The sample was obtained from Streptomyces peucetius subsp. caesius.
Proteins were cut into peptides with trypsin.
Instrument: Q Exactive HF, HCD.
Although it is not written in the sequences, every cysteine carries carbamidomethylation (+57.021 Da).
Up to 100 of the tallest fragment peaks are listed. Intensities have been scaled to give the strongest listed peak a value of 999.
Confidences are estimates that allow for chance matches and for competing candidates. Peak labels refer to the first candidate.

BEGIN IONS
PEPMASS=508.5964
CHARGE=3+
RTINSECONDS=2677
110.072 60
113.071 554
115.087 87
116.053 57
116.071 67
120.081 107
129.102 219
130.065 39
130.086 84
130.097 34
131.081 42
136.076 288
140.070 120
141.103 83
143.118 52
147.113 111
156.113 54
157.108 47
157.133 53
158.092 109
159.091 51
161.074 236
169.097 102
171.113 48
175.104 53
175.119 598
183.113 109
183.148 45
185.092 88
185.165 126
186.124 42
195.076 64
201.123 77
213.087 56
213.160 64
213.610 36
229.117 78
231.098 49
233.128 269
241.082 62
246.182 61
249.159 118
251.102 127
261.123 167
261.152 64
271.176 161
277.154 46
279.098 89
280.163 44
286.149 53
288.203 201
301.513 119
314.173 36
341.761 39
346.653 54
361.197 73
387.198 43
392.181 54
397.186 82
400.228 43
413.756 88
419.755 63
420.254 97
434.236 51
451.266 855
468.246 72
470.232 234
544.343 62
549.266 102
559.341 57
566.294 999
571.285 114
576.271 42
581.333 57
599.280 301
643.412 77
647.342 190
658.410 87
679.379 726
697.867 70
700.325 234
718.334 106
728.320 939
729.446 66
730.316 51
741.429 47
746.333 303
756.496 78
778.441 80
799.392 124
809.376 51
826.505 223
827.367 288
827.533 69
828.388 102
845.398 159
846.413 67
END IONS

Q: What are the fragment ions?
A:
175.119 y1 +R
288.203 y2 +L
451.266 y3 +Y
566.294 y4 +D
679.379 y5 +L
778.441 y6 +V
647.342 y10^2+
697.867 y11^2+ +T
231.098 b2 +ET
746.333 b6
845.398 b7 +V
157.108 y1-H2O
158.092 y1-NH3
271.176 y2-NH3
434.236 y3-NH3
549.266 y4-NH3
213.087 b2-H2O
470.232 b4-H2O
599.280 b5-H2O
728.320 b6-H2O
718.334 a6
185.165 internal VL-CO
201.123 internal EV-CO
213.160 internal VL
229.117 internal EV
249.159 internal YL-CO
251.102 internal DY-CO
277.154 internal YL
279.098 internal DY
286.149 internal RE
387.198 internal TRE
392.181 internal LDY
136.076 immonium Y

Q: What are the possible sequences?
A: ETTREEVLDYLR
Confidence: secure, 99%

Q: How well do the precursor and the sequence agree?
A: +3.0 ppm, based on a calculated m/z of 508.5949.

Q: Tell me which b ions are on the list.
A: b2, b6 and b7.

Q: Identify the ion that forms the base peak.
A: m/z: 566.294 | Ion: y4 | Description: the last 4 residues (DYLR), charge 1+